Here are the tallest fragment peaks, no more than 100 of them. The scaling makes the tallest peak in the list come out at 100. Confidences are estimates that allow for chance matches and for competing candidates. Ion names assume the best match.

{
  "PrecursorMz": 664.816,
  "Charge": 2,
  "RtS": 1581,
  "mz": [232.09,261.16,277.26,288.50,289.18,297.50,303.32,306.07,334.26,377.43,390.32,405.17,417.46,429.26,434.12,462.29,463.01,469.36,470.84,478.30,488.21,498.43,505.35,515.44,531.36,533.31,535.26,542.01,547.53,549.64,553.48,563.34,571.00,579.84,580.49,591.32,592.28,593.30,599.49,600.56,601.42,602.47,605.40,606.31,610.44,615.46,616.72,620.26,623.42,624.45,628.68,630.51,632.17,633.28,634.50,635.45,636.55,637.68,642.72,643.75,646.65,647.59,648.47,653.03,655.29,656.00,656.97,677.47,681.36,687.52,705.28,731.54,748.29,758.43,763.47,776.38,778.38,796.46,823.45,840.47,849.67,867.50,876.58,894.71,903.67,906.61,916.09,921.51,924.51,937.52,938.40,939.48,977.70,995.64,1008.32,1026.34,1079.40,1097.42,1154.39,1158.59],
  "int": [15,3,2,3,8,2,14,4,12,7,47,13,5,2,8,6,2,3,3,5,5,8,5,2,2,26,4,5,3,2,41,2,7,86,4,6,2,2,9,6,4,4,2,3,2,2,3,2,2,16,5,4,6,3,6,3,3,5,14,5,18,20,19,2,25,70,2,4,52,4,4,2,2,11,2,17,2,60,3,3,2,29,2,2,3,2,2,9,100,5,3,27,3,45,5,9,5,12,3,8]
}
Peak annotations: 924.51 y_10, 579.84 y_12²⁺, 656.00 precursor-H2O²⁺, 796.46 y_8, 681.36 y_7, 390.32 y_4, 995.64 y_11, 553.48 y_5, 867.50 y_9, 939.48 b_10, 533.31 b_6, 776.38 b_9, 624.45 y_6, 232.09 y_2, 303.32 y_3, 405.17 b_4, 1097.42 b_12, 334.26 b_3, 758.43 b_9-H2O, 921.51 b_10-H2O, 1026.34 b_11, 498.43 y_11²⁺, 1158.59 y_12, 462.29 b_5, 505.35 a_6, 705.28 b_8, 515.44 b_6-H2O, 778.38 y_8-H2O
Peptide: VAYAGADGAYSAGR
Certainty: 99%
Mods: none | Cleavages seen: 11 of 13 | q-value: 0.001 | Protein: Quinone oxidoreductase (qor1, Q1MGQ8) | Protein positions: 87-100 | Taxon: Rhizobium johnstonii

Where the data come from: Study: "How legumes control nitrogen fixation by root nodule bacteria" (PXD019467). Taxon: Rhizobium johnstonii 3841. Bacteroids (Percoll-purified from pea nodules) mixed 1:1 by protein with 15N-labelled AMS-succinate cultures; methanol-chloroform precipitation, SDS-PAGE, 12-15 gel slices, in-gel trypsin digestion; nanoAcquity C18 nanoLC, LTQ-Orbitrap, top-5 CID data-dependent. Sample conditions: strain: 3841; material: bacterial cells (nodule bacteroids mixed with free-living cells); mix: unlabelled pea nodule bacteroids vs 15N-labelled free-living cells (AMS with succinate). Digest: trypsin. Precursors were fragmented using CID; instrument: LTQ Orbitrap. Fragment tolerance: 0.5 m/z.